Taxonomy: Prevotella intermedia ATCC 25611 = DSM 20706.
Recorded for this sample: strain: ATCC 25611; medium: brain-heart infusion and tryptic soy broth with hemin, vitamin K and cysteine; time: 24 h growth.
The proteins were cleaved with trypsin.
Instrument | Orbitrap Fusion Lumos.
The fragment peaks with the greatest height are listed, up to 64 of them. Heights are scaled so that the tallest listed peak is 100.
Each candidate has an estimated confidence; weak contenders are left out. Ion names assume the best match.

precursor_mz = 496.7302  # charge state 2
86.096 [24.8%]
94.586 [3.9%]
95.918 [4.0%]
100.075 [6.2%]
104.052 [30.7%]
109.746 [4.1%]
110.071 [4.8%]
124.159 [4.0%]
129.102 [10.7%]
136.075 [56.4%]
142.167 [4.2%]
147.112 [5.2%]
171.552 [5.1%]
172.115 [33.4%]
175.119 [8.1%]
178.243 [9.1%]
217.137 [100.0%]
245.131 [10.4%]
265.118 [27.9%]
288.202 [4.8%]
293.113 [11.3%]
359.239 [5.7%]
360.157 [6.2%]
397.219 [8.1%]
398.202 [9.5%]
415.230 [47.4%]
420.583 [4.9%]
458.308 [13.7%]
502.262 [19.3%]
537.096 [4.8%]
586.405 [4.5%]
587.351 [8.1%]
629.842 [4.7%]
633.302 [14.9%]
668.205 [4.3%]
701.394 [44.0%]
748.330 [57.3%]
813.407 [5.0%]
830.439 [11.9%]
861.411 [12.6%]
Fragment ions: 147.11 = y1; 415.23 = y4; 502.26 = y5; 633.30 = y6; 748.33 = y7; 861.41 = y8; 245.13 = b2; 360.16 = b3; 129.10 = y1-H2O; 397.22 = y4-H2O; 398.20 = y4-NH3; 217.14 = a2; 86.10 = imm(L/I); 104.05 = imm(M)
Best candidate: MIDMSPNGK
Chance of being right: 99%
Also possible: n/a
Chemical formula: C40H69N11O14S2 | Calculated monoisotopic mass: 991.4467 Da | Share of listed intensity explained: 54% | Backbone bonds with an ion: 6 of 8 | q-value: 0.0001 | Residues whose order the peaks leave open: P6-G8
Likely also present: YENEVALR (2+), giving 175.12 = y1; 288.20 = y2; 293.11 = b2; 359.24 = y3; 458.31 = y4; 587.35 = y5; 701.39 = y6; 830.44 = y7